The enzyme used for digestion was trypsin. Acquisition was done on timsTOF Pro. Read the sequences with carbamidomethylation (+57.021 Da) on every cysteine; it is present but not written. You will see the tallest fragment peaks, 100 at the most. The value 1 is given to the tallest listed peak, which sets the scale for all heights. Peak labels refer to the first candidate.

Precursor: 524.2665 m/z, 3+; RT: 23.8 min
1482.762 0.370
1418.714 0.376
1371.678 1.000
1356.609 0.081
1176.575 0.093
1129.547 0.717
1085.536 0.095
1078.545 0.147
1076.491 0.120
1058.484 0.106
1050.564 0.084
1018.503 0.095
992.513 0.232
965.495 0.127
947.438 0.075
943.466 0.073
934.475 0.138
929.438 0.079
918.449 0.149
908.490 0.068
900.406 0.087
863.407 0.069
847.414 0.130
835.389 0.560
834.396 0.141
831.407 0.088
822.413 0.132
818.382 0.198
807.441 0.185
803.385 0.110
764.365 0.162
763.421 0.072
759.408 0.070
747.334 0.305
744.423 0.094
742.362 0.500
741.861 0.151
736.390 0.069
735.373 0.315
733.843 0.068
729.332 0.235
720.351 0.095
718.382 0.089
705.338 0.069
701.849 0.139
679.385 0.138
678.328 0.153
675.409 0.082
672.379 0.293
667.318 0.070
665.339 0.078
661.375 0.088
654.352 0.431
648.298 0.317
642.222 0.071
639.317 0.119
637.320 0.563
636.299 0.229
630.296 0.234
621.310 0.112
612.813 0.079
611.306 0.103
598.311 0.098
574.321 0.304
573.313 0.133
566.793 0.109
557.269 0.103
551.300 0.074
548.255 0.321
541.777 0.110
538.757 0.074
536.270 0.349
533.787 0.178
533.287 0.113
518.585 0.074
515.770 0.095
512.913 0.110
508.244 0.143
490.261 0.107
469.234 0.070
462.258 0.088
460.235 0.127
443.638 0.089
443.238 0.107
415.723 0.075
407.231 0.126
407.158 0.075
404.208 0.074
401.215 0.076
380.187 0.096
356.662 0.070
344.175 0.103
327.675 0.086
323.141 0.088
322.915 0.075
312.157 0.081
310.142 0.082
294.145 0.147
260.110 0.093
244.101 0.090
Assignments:
mz,ion
294.15,y2
407.23,y3
536.27,y4
637.32,y5
736.39,y6
807.44,y7
992.51,y9
1129.55,y10
1371.68,y12
636.30,b6
764.37,b7
934.48,b9
639.32,b12^2+
718.38,y6-H2O
918.45,y8-NH3
741.86,y13-NH3^2+
310.14,b6-NH3^2+
747.33,b7-NH3
818.38,b8-NH3
1018.50,b10-NH3
518.59,prec-NH3^3+
Proposed sequence: AQLEHGQAVTELM[Oxidation]K
Match probability: 99%
Modifications: oxidation on M13; Formula: C66H111N19O23S; Mass error: -2.8 ppm; Bond coverage: 10 of 13; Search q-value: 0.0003; Measured neutral mass: 1569.778 Da